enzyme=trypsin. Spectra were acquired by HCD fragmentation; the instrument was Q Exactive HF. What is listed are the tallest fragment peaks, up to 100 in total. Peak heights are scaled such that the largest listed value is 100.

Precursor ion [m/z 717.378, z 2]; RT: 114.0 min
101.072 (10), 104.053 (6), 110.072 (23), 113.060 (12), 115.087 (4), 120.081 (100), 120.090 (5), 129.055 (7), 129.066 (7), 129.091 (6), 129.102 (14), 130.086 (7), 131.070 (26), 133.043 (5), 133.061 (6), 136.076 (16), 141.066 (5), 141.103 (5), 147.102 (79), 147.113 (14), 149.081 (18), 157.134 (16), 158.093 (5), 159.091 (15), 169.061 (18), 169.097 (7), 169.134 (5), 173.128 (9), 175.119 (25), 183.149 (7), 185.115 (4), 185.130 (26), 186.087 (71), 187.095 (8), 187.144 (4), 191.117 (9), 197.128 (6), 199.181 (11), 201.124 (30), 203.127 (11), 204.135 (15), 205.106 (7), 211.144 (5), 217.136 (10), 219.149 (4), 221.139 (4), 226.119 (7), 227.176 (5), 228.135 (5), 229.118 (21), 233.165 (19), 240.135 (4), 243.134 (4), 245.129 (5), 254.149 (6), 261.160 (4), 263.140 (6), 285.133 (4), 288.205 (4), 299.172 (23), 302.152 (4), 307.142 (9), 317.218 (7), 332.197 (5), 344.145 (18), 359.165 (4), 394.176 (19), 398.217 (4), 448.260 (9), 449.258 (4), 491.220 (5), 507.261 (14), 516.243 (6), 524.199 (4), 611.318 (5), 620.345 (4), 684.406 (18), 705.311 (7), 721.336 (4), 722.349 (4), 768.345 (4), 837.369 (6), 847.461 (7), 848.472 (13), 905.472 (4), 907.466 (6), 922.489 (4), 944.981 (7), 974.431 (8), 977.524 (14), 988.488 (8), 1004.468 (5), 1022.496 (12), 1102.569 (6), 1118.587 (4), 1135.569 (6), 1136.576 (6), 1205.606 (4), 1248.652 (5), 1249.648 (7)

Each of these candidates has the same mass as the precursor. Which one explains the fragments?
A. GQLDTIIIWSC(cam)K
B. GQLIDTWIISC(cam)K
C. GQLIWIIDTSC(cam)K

B. The b and y ions that match come to 7 for A, 11 for B and 8 for C.

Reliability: 99%
Labelled peaks: immonium Q = 101.072, y(1)-H2O = 129.102, y(1)-NH3 = 130.086, immonium C(cam) = 133.043, y(1) = 147.113, a(2) = 158.093, immonium W = 159.091, b(2)-NH3 = 169.061, b(2) = 186.087, b(3) = 299.172, y(2) = 307.142, y(3) = 394.176, y(4) = 507.261, int IDTW = 516.243, y(5) = 620.345, y(7) = 907.466, y(8) = 1022.496, y(9) = 1135.569, y(9) isotope = 1136.576, y(10) = 1248.652, y(10) isotope = 1249.648